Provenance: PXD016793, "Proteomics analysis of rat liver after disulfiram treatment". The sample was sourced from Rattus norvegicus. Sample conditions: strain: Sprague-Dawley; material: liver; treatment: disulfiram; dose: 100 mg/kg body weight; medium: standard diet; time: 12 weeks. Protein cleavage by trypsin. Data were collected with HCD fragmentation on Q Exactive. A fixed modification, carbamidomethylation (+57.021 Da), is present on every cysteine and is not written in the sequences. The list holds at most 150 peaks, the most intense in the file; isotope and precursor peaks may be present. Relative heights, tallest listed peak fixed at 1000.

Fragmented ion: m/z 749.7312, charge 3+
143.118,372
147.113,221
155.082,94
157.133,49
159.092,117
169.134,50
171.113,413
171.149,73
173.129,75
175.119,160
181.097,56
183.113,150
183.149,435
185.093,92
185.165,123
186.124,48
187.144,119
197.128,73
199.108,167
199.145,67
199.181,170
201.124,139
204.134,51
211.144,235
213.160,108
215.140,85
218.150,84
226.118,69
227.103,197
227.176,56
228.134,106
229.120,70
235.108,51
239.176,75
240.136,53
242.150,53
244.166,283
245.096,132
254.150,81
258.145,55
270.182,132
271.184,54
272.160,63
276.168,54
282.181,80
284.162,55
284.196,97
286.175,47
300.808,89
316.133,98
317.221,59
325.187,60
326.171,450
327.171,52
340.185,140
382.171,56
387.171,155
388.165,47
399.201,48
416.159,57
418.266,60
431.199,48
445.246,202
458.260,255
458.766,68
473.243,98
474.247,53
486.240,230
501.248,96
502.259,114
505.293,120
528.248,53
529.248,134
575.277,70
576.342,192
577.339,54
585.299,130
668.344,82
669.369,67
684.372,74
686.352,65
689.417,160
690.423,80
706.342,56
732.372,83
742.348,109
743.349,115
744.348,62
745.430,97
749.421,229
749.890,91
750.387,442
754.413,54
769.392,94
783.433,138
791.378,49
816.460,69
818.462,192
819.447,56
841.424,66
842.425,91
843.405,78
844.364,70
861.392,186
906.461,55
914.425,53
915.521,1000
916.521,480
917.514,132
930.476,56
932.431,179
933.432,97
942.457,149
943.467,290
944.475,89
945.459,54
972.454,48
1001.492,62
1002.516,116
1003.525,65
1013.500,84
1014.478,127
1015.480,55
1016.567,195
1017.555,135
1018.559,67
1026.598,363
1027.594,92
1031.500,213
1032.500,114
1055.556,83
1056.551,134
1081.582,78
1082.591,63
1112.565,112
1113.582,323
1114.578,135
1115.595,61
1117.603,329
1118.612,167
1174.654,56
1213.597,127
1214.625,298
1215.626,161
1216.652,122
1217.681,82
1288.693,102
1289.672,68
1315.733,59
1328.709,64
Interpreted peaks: 143.118 is a2 | 147.113 is y1 | 171.113 is b2 | 201.124 is y2-NH3 | 218.150 is y2 | 228.134 is b3 | 242.150 is AAV internal | 254.150 is IAS-H2O internal | 270.182 is AVV internal | 271.184 is AVV internal isotope | 272.160 is IAS internal | 316.133 is PM[+15.9949]A internal | 340.185 is PEI internal | 382.171 is b5-NH3 | 387.171 is PM[+15.9949]AA internal | 399.201 is b5 | 418.266 is y4 | 458.260 is y9^2+ | 458.766 is y9^2+ isotope | 486.240 is PM[+15.9949]AAV internal | 505.293 is y5 | 576.342 is y6 | 689.417 is y7 | 690.423 is y7 isotope | 818.462 is y8 | 844.364 is b9-NH3 | 861.392 is b9 | 914.425 is b10-H2O | 915.521 is y9 | 916.521 is y9 isotope | 932.431 is b10 | 933.432 is b10 isotope | 1013.500 is b11-H2O | 1014.478 is b11-NH3 | 1015.480 is b11-NH3 isotope | 1016.567 is y10 | 1031.500 is b11 | 1032.500 is b11 isotope | 1112.565 is b12-H2O | 1117.603 is y11 | 1118.612 is y11 isotope | 1213.597 is b13-H2O | 1315.733 is y13
Top candidate: GIGNGFPM[+15.9949]AAVVTTPEIASSLAK
Certainty: 0.99
PTMs: oxidation on M8; Calculated mass: 2246.1617 Da; Mass error: +4.5 ppm; Observed mass: 2246.172 Da; Residues the ladder does not order: G1-I2, N4-G5, F6-A9, S20-L21